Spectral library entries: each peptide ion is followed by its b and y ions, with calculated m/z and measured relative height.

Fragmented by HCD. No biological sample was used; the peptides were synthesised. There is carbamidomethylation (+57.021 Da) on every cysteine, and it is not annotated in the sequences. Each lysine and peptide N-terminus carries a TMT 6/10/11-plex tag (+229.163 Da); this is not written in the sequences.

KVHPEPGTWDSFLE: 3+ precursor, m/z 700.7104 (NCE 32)
[
148.060 ... 271 = y1
261.145 ... 597 = y2
294.218 ... 11 = b1++
408.213 ... 22 = y3
412.281 ... 337 = b3++
460.808 ... 22 = b4++
525.329 ... 999 = b5++
573.855 ... 43 = b6++
587.428 ... 87 = b1
602.366 ... 141 = b7++
652.890 ... 402 = b8++
686.497 ... 76 = b2
745.930 ... 130 = b9++
803.443 ... 554 = b10++
823.555 ... 337 = b3
846.959 ... 608 = b11++
920.493 ... 261 = b12++
977.035 ... 11 = b13++
1049.651 ... 217 = b5
]

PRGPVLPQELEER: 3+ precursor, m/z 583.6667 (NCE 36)
[
175.119 ... 430 = y1
242.166 ... 70 = b2++
270.676 ... 60 = b3++
304.162 ... 490 = y2
319.203 ... 60 = b4++
368.737 ... 320 = b5++
402.198 ... 10 = y6++
425.279 ... 589 = b6++
433.204 ... 50 = y3
450.725 ... 400 = y7++
473.805 ... 90 = b7++
483.324 ... 30 = b2
507.267 ... 30 = y8++
537.835 ... 200 = b8++
546.288 ... 190 = y4
602.356 ... 460 = b9++
637.398 ... 20 = b4
658.898 ... 140 = b10++
675.331 ... 280 = y5
723.419 ... 270 = b11++
736.467 ... 290 = b5
787.941 ... 140 = b12++
803.389 ... 290 = y6
849.551 ... 430 = b6
900.442 ... 999 = y7
1013.526 ... 100 = y8
1074.662 ... 30 = b8
1203.705 ... 30 = b9
1209.647 ... 50 = y10
1266.669 ... 40 = y11
]

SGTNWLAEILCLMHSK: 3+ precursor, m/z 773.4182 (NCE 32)
[
300.687 ... 450 = y3++
366.207 ... 140 = y4++
376.276 ... 420 = y1
422.749 ... 120 = y5++
463.308 ... 999 = y2
502.765 ... 240 = y6++
589.314 ... 210 = b4
600.367 ... 889 = y3
680.370 ... 140 = y9++
731.407 ... 549 = y4
775.394 ... 509 = b5
844.491 ... 280 = y5
888.478 ... 380 = b6
928.473 ... 200 = b14++
959.515 ... 280 = b7
1004.522 ... 519 = y6
1088.557 ... 779 = b8
1117.606 ... 340 = y7
1201.641 ... 300 = b9
1314.725 ... 190 = b10
]

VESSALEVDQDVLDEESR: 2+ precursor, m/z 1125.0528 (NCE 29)
[
175.119 ... 140 = y1
262.151 ... 400 = y2
329.239 ... 440 = b1
391.194 ... 160 = y3
458.281 ... 539 = b2
520.236 ... 999 = y4
545.313 ... 200 = b3
632.345 ... 260 = b4
635.263 ... 170 = y5
703.382 ... 430 = b5
748.347 ... 160 = y6
816.466 ... 380 = b6
847.416 ... 829 = y7
945.509 ... 619 = b7
962.443 ... 110 = y8
1044.578 ... 420 = b8
1090.501 ... 939 = y9
1159.604 ... 949 = b9
1205.528 ... 310 = y10
1287.663 ... 100 = b10
1304.596 ... 360 = y11
1402.690 ... 619 = b11
1433.639 ... 300 = y12
1501.758 ... 160 = b12
1546.723 ... 240 = y13
1614.842 ... 100 = b13
1617.760 ... 140 = y14
1704.792 ... 120 = y15
1729.869 ... 370 = b14
1791.824 ... 260 = y16
1858.912 ... 60 = b15
1920.867 ... 230 = y17
1987.954 ... 80 = b16
]

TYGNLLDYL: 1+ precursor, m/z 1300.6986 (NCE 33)
[
331.218 ... 210 = b1
494.281 ... 200 = b2
551.303 ... 140 = b3
665.346 ... 599 = b4
778.430 ... 559 = b5
891.514 ... 320 = b6
1006.541 ... 999 = b7
1169.604 ... 200 = b8
]

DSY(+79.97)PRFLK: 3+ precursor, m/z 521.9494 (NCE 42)
[
345.197 ... 579 = b1
376.276 ... 999 = y1
396.768 ... 20 = y4++
432.229 ... 450 = b2
445.295 ... 250 = y5++
464.710 ... 300 = b5++
489.360 ... 699 = y2
538.244 ... 90 = b6++
566.810 ... 50 = y6++
594.786 ... 90 = b7++
610.326 ... 769 = y7++
636.428 ... 509 = y3
675.259 ... 320 = b3
772.312 ... 20 = b4
]

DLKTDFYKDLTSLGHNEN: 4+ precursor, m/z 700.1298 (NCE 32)
[
133.061 ... 30 = y1
262.103 ... 40 = y2
345.197 ... 60 = b1
376.146 ... 170 = y3
513.205 ... 90 = y4
516.310 ... 400 = b5++
567.006 ... 50 = b8+++
570.227 ... 90 = y5
605.348 ... 490 = b9+++
643.043 ... 60 = b10+++
676.726 ... 200 = b11+++
705.736 ... 260 = b12+++
743.431 ... 280 = b13+++
762.438 ... 999 = b14+++
808.124 ... 350 = b15+++
846.139 ... 110 = b16+++
883.949 ... 70 = y13++
1143.153 ... 80 = b14++
]

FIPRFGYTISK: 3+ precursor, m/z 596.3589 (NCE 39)
[
372.242 ... 190 = b4++
376.276 ... 340 = y1
377.239 ... 769 = b1
463.308 ... 929 = y2
474.287 ... 30 = b6++
490.323 ... 999 = b2
555.819 ... 30 = b7++
576.392 ... 380 = y3
587.375 ... 20 = b3
600.851 ... 10 = y8++
606.342 ... 100 = b8++
649.377 ... 250 = y9++
662.884 ... 30 = b9++
677.440 ... 350 = y4
705.919 ... 120 = y10++
743.477 ... 10 = b4
840.503 ... 90 = y5
897.524 ... 160 = y6
1044.593 ... 150 = y7
1110.630 ... 20 = b7
1211.677 ... 50 = b8
1297.747 ... 70 = y9
1324.761 ... 20 = b9
1411.794 ... 20 = b10
]